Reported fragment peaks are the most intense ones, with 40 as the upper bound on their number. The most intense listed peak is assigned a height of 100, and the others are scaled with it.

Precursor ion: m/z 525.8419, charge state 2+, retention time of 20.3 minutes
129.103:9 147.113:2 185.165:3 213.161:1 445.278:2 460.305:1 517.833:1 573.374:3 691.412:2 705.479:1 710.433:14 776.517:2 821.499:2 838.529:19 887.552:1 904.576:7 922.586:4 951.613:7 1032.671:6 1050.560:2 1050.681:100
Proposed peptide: VLKHKVAQK
Assignment confidence: 0.99
Alternatives: none found
PTMs: none; Calculated monoisotopic mass: 1049.6709 Da; Mass error: -1.6 ppm; Share of listed intensity explained: 92%; Protein's organism: Homo sapiens; Observed mass: 1049.669 Da; Order taken from the database: none
Annotation:
m/z 129.10: y1-H2O
m/z 147.11: y1
m/z 185.17: a2
m/z 213.16: b2
m/z 445.28: y4
m/z 460.31: b4-H2O
m/z 573.37: y5
m/z 705.48: b6
m/z 710.43: y6
m/z 776.52: b7
m/z 821.50: y7-NH3
m/z 838.53: y7
m/z 887.55: b8-NH3
m/z 904.58: b8
m/z 951.61: y8
m/z 1050.68: precursor

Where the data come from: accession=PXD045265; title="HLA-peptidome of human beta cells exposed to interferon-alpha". Species: Homo sapiens. HLA-I immunoprecipitation with W6/32 antibody, peptides eluted in 10% acetic acid, fractionated by RP-HPLC (odd/even pools), analysed on Ultimate 3000 RSLCnano with Fusion Lumos, C18 column, DDA, label-free. Proteolytic digestion was not part of the sample preparation.